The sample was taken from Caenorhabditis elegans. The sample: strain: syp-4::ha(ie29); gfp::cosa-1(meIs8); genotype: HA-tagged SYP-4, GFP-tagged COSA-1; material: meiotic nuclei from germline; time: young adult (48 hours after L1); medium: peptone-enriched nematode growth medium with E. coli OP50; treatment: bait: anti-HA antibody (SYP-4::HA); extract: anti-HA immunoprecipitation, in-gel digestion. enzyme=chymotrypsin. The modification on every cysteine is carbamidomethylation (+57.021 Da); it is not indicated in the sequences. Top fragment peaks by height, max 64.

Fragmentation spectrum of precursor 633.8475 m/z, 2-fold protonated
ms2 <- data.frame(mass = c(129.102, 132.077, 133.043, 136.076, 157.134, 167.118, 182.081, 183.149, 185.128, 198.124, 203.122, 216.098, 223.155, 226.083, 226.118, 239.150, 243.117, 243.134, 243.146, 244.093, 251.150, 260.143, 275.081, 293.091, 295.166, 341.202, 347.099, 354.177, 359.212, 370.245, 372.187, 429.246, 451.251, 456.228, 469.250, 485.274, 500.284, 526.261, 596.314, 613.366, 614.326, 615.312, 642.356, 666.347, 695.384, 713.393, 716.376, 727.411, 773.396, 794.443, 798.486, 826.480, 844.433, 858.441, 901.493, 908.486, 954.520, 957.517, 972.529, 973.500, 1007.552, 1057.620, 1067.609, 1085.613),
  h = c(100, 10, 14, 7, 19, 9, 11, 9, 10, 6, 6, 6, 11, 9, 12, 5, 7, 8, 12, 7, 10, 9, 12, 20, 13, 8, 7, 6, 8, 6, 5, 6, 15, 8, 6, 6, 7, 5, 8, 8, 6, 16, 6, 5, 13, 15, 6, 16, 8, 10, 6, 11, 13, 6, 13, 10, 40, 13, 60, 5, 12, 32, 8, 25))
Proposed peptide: KMVNKDGKAIY
Certainty: secure, 99%
Mods: none
Monoisotopic mass: 1265.6802 Da
Mass error: +0.2 ppm
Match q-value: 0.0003
From protein: Peroxisomal catalase 1 (ctl-2, Q27487)
Organism: Caenorhabditis elegans
Peak annotations: imm. Y (136.076); y1 (182.081); b2-NH3 (243.117); b2 (260.143); y2 (295.166); b3-H2O (341.202); b3 (359.212); internal GKAI (370.245); internal DGKA (372.187); internal KDGK (429.246); b8 2+ (451.251); b4-NH3 (456.228); y6 (666.347); b6 (716.376); b7 (773.396); y7 (794.443); b8 (901.493); y8 (908.486); b9-H2O (954.520); b9 (972.529); y9 (1007.552); a10 (1057.620); b10-H2O (1067.609); b10 (1085.613)